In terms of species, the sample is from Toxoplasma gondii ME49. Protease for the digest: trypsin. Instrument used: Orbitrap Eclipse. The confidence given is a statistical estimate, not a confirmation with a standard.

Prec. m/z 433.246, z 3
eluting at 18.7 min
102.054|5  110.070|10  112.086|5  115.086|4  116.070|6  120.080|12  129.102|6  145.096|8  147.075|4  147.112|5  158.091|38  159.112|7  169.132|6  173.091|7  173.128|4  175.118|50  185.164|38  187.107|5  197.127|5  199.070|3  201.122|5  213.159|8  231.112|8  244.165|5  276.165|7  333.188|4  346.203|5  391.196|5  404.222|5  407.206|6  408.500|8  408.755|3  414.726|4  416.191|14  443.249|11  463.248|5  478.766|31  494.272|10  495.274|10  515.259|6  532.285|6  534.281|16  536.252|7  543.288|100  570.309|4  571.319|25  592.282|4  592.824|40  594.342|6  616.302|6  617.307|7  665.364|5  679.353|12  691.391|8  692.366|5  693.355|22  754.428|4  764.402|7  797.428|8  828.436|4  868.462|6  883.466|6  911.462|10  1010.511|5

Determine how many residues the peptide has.
The peptide is 12 residues long.

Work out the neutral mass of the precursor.
Evaluating 3 × (m/z − 1.00728) gives 1296.716 Da.

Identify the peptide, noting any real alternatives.
LVEAASRPAVER (very strong, 99%)

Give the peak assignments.
y10^2 (543.29), y1 (175.12), y11^2 (592.82), a2 (185.16), y1-NH3 (158.09), y9^2 (478.77), y10-H2O^2 (534.28), y8^2 (443.25), y7-NH3 (797.43), b2 (213.16), y8-NH3 (868.46), imm(R-NH3) (112.09), imm(E) (102.05), b8-NH3^2 (404.22)

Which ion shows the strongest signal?
Assignment for m/z 543.288: y10^2, i.e. the last 10 residues (EAASRPAVER), charge 2+.

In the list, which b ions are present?
b2.